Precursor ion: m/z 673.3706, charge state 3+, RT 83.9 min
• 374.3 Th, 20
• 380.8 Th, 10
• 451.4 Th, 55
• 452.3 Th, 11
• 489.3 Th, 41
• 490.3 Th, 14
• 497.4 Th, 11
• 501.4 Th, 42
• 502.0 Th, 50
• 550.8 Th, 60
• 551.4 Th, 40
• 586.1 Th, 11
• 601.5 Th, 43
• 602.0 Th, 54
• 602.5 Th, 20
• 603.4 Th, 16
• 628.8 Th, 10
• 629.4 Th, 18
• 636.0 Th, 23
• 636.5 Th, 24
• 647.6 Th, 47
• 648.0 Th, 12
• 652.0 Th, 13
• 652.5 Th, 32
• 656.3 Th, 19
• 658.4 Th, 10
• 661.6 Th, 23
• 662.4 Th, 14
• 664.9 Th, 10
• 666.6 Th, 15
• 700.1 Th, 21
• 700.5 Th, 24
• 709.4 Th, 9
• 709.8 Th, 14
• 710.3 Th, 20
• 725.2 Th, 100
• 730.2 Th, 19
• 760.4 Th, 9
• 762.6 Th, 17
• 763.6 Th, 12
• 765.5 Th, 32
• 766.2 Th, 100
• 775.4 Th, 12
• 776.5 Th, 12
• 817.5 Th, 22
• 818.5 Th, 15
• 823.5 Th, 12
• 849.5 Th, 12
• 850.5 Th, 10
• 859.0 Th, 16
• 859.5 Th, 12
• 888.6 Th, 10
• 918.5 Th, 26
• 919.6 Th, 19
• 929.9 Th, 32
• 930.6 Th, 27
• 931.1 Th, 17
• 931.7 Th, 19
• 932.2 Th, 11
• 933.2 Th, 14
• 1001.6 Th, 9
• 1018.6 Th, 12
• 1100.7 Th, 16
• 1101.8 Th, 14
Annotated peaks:
- 374.3: y3+
- 489.3: y4+
- 490.3: y4+ isotope
- 550.8: b7++
- 601.5: b8++
- 629.4: b3-H2O+
- 700.1: b10-H2O++
- 760.4: b4+
- 765.5: b11++
- 817.5: y7+
- 818.5: y7+ isotope
- 888.6: b5+
- 918.5: y8+
- 919.6: y8+ isotope
- 1001.6: b6+
- 1100.7: b7+
First choice: [+304.2071]-PMNIQLVTSQIDAQR 99%
Calculated monoisotopic mass: 2017.0951 Da
Source protein: THO complex subunit 4 (ALYREF, Q86V81)

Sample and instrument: Organism(s): Homo sapiens. Experimental condition: material: cultured cells; extract: OOPS interface (RNA-bound proteins); mixed conditions: mesothelioma patient-derived cell lines 7T, 8T, 13T and healthy primary control cells. Digest: trypsin. MS instrument: Orbitrap Fusion Lumos | fragmentation: CID. MS2 resolution: low (0.5 m/z tolerance).